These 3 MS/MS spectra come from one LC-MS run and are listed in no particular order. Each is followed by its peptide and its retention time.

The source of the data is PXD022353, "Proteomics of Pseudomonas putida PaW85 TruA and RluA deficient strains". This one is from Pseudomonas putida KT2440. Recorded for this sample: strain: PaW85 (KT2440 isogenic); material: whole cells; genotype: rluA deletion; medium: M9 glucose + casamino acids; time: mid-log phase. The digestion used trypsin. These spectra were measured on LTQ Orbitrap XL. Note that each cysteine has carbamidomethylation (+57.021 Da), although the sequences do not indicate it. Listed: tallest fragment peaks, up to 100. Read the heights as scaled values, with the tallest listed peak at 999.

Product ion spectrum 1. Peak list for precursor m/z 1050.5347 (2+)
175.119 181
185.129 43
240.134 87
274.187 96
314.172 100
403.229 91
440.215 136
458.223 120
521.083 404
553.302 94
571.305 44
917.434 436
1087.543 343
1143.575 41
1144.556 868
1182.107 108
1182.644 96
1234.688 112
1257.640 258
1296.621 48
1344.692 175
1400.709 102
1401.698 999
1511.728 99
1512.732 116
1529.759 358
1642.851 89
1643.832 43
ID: GSLEALQGSLGGLGNDEVQ(+0.98)VR
Confidence in the match: 0.90
Runners-up: GSLEALQGSLGGLGN(+0.98)DEVQVR, probability 0.10
Too few site-determining ions to place the modification firmly.
Labelled peaks (best match):
| m/z | ion |
|---|---|
| 175.12 | y1 |
| 274.19 | y2 |
| 403.23 | y3 |
| 917.43 | y8 |
| 1087.54 | y10 |
| 1144.56 | y11 |
| 1257.64 | y12 |
| 1344.69 | y13 |
| 1401.70 | y14 |
| 1529.76 | y15 |
| 1642.85 | y16 |
| 458.22 | b5 |
| 571.31 | b6 |
| 1511.73 | y15-H2O |
| 1512.73 | y15-NH3 |
| 240.13 | b3-H2O |
| 440.22 | b5-H2O |
| 553.30 | b6-H2O |
| 185.13 | internal-AL |
| 314.17 | internal-LEA |
Retention time: 176.7 min

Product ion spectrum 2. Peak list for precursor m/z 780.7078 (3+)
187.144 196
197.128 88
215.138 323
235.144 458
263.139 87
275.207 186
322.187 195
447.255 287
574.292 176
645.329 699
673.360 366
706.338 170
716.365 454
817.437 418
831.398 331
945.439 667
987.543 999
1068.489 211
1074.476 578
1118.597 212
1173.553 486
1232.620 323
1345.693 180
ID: YVESQVYQAVVENN(+0.98)AAEQAAR
Confidence in the match: 0.95
Labelled peaks:
| m/z | ion |
|---|---|
| 574.29 | y5 |
| 645.33 | y6 |
| 716.37 | y7 |
| 831.40 | y8 |
| 945.44 | y9 |
| 1074.48 | y10 |
| 1173.55 | y11 |
| 263.14 | b2 |
| 706.34 | b6 |
| 1068.49 | b9 |
| 235.14 | a2 |
Retention time: 146.0 min

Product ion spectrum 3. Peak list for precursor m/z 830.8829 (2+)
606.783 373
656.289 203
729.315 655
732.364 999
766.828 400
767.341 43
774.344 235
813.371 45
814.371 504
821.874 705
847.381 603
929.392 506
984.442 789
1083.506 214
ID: LGYDEVHN(+0.98)ARGEDGK
Confidence in the match: 0.99
Labelled peaks:
| m/z | ion |
|---|---|
| 732.36 | y7 |
| 847.38 | y8 |
| 984.44 | y9 |
| 1083.51 | y10 |
| 606.78 | y11++ |
| 774.34 | y14++ |
| 814.37 | b7 |
| 929.39 | b8 |
| 729.32 | b13++ |
| 821.87 | precursor-H2O++ |
Retention time: 59.1 min